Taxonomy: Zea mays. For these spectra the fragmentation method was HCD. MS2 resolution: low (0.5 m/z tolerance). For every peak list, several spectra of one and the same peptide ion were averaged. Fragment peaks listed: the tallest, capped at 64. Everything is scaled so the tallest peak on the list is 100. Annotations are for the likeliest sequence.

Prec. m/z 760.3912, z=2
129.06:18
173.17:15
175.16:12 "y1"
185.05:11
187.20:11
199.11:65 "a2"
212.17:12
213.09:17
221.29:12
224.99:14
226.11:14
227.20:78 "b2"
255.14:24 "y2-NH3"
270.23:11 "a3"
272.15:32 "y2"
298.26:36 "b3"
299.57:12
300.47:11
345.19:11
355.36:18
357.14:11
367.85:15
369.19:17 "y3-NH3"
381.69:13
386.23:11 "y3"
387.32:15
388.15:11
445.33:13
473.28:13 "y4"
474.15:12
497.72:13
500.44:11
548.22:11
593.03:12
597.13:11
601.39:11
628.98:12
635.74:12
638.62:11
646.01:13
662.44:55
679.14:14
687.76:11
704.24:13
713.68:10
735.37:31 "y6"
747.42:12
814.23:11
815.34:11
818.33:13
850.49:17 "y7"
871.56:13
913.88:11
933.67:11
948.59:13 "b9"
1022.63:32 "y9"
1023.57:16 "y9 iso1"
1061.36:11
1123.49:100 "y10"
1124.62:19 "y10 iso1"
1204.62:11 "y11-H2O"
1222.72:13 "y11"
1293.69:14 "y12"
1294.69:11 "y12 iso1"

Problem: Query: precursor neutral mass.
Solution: Taking the proton mass 1.00728 off the m/z and then multiplying by 2 gives 1518.768 Da.

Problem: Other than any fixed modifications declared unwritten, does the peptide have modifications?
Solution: No reportable modification.

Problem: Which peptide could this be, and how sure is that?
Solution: LLAVTGDDYVSNPR
Assignment confidence: firm, 99%

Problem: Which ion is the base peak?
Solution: That's y10 at m/z 1123.49, in other words the last 10 residues (TGDDYVSNPR), charge 1+.

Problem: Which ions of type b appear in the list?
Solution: b2, b3 and b9.